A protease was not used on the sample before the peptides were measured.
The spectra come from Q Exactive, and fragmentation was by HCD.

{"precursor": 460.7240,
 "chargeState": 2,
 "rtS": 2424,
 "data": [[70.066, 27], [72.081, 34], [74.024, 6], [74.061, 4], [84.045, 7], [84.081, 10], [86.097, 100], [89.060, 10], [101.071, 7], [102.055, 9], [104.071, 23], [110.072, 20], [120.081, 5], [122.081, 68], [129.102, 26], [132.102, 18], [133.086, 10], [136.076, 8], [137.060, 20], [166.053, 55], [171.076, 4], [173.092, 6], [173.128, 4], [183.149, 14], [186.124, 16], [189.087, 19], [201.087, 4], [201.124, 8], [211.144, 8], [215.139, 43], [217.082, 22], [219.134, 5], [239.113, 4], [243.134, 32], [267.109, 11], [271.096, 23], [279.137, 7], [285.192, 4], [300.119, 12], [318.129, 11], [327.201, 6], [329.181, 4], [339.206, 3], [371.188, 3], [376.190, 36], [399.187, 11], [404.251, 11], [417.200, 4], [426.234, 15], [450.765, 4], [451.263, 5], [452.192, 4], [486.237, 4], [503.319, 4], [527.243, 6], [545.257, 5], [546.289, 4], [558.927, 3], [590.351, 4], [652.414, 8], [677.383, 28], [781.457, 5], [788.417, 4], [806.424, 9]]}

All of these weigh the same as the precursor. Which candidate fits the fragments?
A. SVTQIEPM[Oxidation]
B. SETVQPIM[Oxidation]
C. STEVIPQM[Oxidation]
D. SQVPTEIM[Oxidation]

Candidate B, SETVQPIM[Oxidation]. Matching b and y ions: 1 for A, 7 for B, 4 for C and 2 for D.

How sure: high
Explained peaks:
86.097,imm L/I
166.053,y1
215.139,y2-CH4SO
376.190,y3
72.081,imm V
70.066,imm P
217.082,b2
189.087,a2
426.234,int. TVQP
300.119,b3-H2O
399.187,b4-H2O
318.129,b3
102.055,imm E
279.137,y2
84.045,imm E-H2O
101.071,imm Q
527.243,b5-H2O
545.257,b5
329.181,int. TVQ
417.200,b4
74.061,imm T
486.237,y4-H2O
339.206,int. QPI
Probably mixed in: IESSVGKSL, charge 2, m/z 460.26; its peaks: y1 132.102, y2 219.134, b2 243.134, y4 404.251, y5 503.319, y6 590.351, y7 677.383, b8 788.417, y8 806.424